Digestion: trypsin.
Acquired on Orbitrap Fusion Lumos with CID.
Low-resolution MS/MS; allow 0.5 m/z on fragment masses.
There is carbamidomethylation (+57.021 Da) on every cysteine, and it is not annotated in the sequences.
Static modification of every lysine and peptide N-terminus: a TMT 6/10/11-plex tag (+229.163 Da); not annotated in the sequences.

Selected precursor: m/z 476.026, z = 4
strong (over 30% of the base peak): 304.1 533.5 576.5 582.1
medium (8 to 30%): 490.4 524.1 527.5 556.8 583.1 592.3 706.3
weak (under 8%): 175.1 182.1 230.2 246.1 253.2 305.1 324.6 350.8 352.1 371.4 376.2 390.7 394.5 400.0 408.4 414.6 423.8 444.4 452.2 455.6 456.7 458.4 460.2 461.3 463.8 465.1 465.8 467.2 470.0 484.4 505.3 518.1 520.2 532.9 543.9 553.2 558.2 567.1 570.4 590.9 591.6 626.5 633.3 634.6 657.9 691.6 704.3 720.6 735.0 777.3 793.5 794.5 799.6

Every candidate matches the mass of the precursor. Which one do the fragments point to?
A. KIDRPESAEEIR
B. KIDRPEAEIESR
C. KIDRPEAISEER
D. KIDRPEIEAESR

KIDRPEAISEER, labeled C.

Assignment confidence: confident
Ion assignments: 533.5 b10³⁺, 576.5 b11³⁺, 304.1 y2, 592.3 y10-H2O²⁺, 527.5 b10-H2O³⁺, 490.4 b9³⁺, 175.1 y1, 520.2 y4, 543.9 y9²⁺, 704.3 y6, 657.9 y11²⁺, 633.3 y5